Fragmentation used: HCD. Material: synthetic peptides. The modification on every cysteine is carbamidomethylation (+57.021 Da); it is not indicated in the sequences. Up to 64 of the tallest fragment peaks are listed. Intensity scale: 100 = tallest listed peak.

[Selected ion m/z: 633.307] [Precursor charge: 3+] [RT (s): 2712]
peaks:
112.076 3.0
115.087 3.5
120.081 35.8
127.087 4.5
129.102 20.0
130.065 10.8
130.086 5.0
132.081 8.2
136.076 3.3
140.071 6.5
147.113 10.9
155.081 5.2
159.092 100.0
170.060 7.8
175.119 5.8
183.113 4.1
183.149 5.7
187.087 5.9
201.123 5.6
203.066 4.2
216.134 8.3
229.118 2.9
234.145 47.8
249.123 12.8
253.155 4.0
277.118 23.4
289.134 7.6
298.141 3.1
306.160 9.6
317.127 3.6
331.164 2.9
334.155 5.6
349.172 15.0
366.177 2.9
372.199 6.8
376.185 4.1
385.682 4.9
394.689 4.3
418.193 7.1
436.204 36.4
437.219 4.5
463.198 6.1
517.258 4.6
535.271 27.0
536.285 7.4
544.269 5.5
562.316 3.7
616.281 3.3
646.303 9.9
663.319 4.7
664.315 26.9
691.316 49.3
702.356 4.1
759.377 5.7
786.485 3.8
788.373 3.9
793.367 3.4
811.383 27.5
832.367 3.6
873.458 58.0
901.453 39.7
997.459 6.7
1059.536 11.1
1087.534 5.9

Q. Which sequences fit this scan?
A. GSARFDGPLWFEVSDSK (high, 99%)

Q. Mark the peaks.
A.
120.081 imm(F)
127.087 internal GP-CO
129.102 y1-H2O
130.086 y1-NH3
147.113 y1
155.081 internal GP
159.092 imm(W)
201.123 internal EV-CO
203.066 internal SD
216.134 y2-H2O
229.118 internal EV
234.145 y2
249.123 internal FE-CO
277.118 internal FE
306.160 internal WF-CO
331.164 y3-H2O
334.155 internal WF
349.172 y3
372.199 b4
376.185 internal FEV
385.682 b8-H2O 2+
394.689 b8 2+
418.193 y4-H2O
436.204 y4
463.198 internal WFE
517.258 y5-H2O
535.271 y5
544.269 b10 2+
616.281 b6-H2O
646.303 y6-H2O
663.319 a7
664.315 y6
691.316 b7
788.373 b8
793.367 y7-H2O
811.383 y7
873.458 a9
901.453 b9
997.459 y8
1059.536 a10
1087.534 b10

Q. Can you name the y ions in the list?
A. y1, y2, y3, y4, y5, y6, y7 and y8.

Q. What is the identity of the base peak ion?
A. At m/z 159.092: imm(W), corresponding to the immonium ion of tryptophan.